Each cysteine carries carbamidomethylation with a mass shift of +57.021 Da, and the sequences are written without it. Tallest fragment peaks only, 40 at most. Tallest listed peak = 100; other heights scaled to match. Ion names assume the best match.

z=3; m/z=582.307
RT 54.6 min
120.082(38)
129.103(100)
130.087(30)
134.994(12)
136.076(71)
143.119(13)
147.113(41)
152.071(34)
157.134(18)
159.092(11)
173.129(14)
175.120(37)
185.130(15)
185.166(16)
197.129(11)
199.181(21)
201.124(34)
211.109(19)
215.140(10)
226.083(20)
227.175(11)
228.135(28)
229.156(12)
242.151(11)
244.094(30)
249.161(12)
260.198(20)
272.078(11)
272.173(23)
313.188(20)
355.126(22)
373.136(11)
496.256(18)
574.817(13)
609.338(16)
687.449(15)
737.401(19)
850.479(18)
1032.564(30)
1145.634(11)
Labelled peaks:
ion	m/z
y1-18	129.103
y1	147.113
y1-17	130.087
y9	1032.564
b2	228.135
int. ENE-18	355.126
y2	260.198
b2-17	211.109
y6	687.449
int. ENE	373.136
Assignment: VQENELSEEGLKELK
Conf.: 90%
Not ruled out: none close
Mods: none | Formula: C74H125N19O29 | Calculated mass: 1743.8891 Da | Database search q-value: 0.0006
Probably mixed in: LAQIQLGTYR (2+, m/z 581.84): y1 175.120, b2 185.130, b3 313.188, y4 496.256, y5 609.338, y6 737.401, y7 850.479

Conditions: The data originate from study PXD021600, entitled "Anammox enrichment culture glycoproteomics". The study's record names Candidatus Kuenenia stuttgartensis and Candidatus Brocadia sapporoensis. Conditions of this sample: material: enrichment culture biomass. The protease used was trypsin. Run on Q Exactive, fragmented with HCD.